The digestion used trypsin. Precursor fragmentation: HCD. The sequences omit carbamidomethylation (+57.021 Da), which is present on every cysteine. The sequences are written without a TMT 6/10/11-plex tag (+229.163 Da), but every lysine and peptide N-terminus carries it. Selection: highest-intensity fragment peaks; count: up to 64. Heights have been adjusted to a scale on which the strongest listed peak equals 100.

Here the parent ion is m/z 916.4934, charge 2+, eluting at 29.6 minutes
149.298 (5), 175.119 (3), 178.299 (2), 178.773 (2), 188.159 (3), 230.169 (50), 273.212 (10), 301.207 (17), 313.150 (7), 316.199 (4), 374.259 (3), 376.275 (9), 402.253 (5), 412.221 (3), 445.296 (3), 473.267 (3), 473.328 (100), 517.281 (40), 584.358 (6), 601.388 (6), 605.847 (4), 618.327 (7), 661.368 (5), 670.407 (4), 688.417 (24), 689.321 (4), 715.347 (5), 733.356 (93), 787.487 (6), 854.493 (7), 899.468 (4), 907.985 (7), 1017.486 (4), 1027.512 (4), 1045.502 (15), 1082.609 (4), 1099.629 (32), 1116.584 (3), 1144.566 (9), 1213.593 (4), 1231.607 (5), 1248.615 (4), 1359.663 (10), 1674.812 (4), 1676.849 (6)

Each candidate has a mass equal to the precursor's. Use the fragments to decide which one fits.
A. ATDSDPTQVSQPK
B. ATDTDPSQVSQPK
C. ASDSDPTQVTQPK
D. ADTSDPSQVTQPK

ATDTDPSQVSQPK, choice B. The number of matched b and y ions is 12 for A, 15 for B, 6 for C and 7 for D.

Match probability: 0.99
Labelled peaks: 230.17 intact tag; 273.21 a1; 301.21 b1; 313.15 internal PSQ; 374.26 a2; 376.28 y1; 402.25 b2; 412.22 internal PSQV; 473.33 y2; 517.28 b3; 584.36 y3-NH3; 601.39 y3; 618.33 b4; 670.41 y4-H2O; 688.42 y4; 715.35 b5-H2O; 733.36 b5; 787.49 y5; 907.99 parent-NH3++; 1045.50 b8; 1082.61 y8-NH3; 1099.63 y8; 1144.57 b9; 1213.59 b10-H2O; 1231.61 b10; 1359.66 b11